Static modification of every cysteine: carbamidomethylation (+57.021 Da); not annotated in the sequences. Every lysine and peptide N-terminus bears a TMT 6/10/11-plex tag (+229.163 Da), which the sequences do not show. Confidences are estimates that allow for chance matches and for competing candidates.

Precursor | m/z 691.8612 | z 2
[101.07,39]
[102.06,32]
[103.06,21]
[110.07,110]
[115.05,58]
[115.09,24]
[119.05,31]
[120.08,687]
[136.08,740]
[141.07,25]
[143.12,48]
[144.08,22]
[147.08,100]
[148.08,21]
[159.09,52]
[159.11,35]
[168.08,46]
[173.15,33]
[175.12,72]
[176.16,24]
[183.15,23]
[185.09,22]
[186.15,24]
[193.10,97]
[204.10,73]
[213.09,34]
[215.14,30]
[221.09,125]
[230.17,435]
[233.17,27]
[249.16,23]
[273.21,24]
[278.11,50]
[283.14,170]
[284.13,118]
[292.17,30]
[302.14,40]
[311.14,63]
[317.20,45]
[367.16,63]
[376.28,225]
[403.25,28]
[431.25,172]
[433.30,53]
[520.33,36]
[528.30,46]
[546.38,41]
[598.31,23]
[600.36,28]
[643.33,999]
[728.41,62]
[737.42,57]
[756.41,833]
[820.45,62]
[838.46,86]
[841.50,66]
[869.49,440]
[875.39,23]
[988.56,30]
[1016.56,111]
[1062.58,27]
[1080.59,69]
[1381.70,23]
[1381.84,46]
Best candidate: SNPDIIFYGGA (confident, 99%)
Modified residues: only the fixed ones | Calculated mass: 1381.7081 Da | Backbone bonds with an ion: 9 of 10 | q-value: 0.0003 | Protein's organism: Cupriavidus necator | Order not fixed by the main ion series: G10-A11
Ions assigned: 115.05 = internal GG; 120.08 = imm(F); 136.08 = imm(Y); 147.08 = y2; 185.09 = internal PD-28; 193.10 = internal YG-28; 204.10 = y3; 213.09 = internal PD; 221.09 = internal YG; 230.17 = cleaved tag; 278.11 = internal YGG; 283.14 = internal FY-28; 311.14 = internal FY; 317.20 = b1; 367.16 = y4; 403.25 = a2; 431.25 = b2; 528.30 = b3; 643.33 = b4; 728.41 = a5; 756.41 = b5; 841.50 = a6; 869.49 = b6; 988.56 = a7; 1016.56 = b7

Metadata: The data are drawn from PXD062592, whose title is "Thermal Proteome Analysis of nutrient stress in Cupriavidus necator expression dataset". Sample from Cupriavidus necator H16. Experimental condition: strain: H16; material: cells. The digestion used trypsin. Acquisition instrument: Q Exactive. These are deconvoluted peaks, so an ion of higher charge, the precursor included, can appear at its 1+ m/z.